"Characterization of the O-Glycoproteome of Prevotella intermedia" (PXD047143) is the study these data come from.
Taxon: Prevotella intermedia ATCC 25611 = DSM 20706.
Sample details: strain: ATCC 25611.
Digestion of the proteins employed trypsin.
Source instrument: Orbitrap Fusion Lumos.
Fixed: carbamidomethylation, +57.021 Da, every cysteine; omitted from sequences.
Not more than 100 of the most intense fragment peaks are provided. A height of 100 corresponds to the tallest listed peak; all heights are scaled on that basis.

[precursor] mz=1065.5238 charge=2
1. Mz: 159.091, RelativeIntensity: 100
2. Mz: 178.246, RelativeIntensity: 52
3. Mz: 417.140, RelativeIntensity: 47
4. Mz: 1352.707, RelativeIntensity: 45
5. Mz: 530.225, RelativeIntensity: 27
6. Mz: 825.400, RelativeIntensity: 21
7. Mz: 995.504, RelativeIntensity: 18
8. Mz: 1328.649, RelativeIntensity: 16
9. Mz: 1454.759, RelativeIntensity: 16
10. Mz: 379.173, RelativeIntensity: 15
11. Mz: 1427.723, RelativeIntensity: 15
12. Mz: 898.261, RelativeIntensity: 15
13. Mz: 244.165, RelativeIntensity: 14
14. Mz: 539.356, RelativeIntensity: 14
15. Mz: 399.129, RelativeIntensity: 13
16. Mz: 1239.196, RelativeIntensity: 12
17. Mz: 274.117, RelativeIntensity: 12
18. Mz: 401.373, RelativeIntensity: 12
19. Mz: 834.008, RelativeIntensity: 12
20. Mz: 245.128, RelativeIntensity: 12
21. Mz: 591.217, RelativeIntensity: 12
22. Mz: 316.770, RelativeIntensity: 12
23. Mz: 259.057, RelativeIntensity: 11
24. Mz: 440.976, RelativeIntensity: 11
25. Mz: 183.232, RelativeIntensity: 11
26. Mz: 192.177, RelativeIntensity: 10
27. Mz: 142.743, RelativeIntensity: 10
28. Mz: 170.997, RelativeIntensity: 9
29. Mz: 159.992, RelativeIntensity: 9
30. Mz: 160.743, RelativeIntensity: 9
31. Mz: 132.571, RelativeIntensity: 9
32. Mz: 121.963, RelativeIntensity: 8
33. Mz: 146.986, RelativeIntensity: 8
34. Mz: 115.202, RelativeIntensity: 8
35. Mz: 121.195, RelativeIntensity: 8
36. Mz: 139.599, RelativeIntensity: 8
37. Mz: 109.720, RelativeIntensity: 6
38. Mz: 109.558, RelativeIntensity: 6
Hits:
1) DDWLFTPFIAVEEGSIYK (confidence 0.90)
Elemental formula: C102H144N20O30; Calculated mass: 2129.0357 Da; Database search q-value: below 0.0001; Measured neutral mass: 2129.033 Da
Peaks accounted for: 159.091 [immonium W], 245.128 [int(PF)], 399.129 [b3-H2O], 417.140 [b3], 530.225 [b4], 825.400 [y7], 995.504 [y9], 1352.707 [y12]